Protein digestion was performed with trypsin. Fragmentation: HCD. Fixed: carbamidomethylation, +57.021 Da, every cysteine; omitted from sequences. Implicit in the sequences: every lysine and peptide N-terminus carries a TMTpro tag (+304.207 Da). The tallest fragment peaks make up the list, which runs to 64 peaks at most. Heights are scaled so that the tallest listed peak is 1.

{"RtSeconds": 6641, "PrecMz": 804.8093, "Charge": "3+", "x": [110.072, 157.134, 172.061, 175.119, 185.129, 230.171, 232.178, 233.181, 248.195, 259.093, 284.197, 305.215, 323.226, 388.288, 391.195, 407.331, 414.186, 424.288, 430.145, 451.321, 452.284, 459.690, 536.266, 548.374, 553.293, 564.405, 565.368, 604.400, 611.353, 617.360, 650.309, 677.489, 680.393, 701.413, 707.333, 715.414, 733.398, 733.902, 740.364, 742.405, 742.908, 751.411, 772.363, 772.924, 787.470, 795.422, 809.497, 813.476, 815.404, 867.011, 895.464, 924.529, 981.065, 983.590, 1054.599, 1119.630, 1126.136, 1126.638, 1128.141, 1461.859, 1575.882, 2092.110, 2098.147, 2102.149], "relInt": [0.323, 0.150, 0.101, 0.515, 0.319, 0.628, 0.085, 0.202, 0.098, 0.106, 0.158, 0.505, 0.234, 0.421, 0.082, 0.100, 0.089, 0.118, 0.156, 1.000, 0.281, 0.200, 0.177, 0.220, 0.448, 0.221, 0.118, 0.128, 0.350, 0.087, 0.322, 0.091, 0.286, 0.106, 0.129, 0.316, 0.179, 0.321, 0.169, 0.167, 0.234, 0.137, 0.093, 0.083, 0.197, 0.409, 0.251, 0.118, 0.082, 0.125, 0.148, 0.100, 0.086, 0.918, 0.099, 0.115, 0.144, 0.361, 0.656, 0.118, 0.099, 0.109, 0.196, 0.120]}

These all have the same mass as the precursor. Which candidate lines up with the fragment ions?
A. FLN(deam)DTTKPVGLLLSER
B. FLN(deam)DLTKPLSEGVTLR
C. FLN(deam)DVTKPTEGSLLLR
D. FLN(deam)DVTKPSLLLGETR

A = FLN(deam)DTTKPVGLLLSER. Matching the b and y ions to the spectrum gives 15 for A, 10 for B, 12 for C and 10 for D.

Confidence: 0.99
Peaks accounted for: y_1 at 175.119 | y_3 at 391.195 | y_5 at 617.360 | y_7 at 787.470 | y_9 at 983.590 | y_12(2+) at 809.497 | y_13(2+) at 867.011 | y_14(2+) at 924.529 | y_15(2+) at 981.065 | b_1 at 452.284 | b_2 at 565.368 | b_3 at 680.393 | b_4 at 795.422 | b_7(2+) at 715.414 | b_9(2+) at 813.476 | a_1 at 424.288 | internal GLL at 284.197 | whole tag at 305.215